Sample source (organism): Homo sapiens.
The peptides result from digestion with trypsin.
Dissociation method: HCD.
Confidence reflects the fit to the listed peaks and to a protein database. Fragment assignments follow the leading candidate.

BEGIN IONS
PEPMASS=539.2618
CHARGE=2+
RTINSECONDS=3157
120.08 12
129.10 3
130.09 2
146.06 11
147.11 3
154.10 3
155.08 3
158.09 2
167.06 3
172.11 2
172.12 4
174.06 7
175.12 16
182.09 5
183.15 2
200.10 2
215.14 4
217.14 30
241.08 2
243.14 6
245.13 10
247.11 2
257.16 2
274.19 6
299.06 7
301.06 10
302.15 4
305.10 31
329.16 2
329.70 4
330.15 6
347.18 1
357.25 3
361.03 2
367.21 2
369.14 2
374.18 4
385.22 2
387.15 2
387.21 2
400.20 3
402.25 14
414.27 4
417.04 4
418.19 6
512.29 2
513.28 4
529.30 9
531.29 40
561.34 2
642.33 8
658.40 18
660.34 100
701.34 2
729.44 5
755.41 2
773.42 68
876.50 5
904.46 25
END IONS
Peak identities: 175.12 y(1) | 274.19 y(2) | 402.25 y(3) | 531.29 y(4) | 660.34 y(5) | 773.42 y(6) | 387.21 y(6)++ | 904.46 y(7) | 174.06 b(1) | 305.10 b(2) | 418.19 b(3) | 158.09 y(1)-NH3 | 257.16 y(2)-NH3 | 385.22 y(3)-NH3 | 513.28 y(4)-H2O | 642.33 y(5)-H2O | 755.41 y(6)-H2O | 146.06 a(1) | 215.14 LE-CO internal | 217.14 ML-CO internal | 243.14 LE internal | 245.13 ML internal | 369.14 EEQ-H2O internal | 374.18 MLE internal | 387.15 EEQ internal
Peptide matches: {"[Acetyl]-MMLEEQVR": 0.99}
Modified residues: acetylation on the N-terminus | Molecular formula: C44H76N12O15S2 | Calculated monoisotopic mass: 1076.4995 Da | Precursor mass error: +8.9 ppm | Intensity explained: 74% | Bond coverage: 7 of 7 | Source protein: Transcription factor AP-4 (TFAP4, Q01664) | Species: Homo sapiens